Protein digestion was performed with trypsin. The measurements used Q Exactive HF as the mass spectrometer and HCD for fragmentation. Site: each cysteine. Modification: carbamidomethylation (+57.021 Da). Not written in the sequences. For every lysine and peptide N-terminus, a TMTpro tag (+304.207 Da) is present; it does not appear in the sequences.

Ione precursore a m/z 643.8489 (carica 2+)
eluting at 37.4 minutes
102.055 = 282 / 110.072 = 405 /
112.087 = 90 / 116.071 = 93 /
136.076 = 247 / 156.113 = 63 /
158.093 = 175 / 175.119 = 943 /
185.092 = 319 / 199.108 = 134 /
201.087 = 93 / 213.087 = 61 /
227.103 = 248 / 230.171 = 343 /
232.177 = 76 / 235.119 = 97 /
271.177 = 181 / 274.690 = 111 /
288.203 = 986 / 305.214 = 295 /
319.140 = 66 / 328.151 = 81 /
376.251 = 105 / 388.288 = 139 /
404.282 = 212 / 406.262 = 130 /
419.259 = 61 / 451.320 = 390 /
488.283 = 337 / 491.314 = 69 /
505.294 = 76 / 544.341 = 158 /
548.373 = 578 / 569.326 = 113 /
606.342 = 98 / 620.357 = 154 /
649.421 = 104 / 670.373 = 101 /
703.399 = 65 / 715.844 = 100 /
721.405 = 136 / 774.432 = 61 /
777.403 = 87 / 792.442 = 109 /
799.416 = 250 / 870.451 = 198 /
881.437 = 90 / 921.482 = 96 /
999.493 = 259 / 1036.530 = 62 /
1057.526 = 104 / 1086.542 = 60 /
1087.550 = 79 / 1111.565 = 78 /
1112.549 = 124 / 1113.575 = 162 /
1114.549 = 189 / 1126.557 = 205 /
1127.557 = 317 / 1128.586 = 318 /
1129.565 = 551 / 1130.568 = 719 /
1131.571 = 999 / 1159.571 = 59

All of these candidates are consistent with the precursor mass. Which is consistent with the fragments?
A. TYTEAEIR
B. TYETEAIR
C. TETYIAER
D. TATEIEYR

The peptide is TYTEAEIR (A).

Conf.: 0.99
Identified fragments: 102.055 imm E | 112.087 imm R-17 | 136.076 imm Y | 158.093 y1-17 | 175.119 y1 | 271.177 y2-17 | 288.203 y2 | 305.214 tag ion | 406.262 b1 | 488.283 y4 | 569.326 b2 | 670.373 b3 | 799.416 b4 | 870.451 b5 | 881.437 y7 | 999.493 b6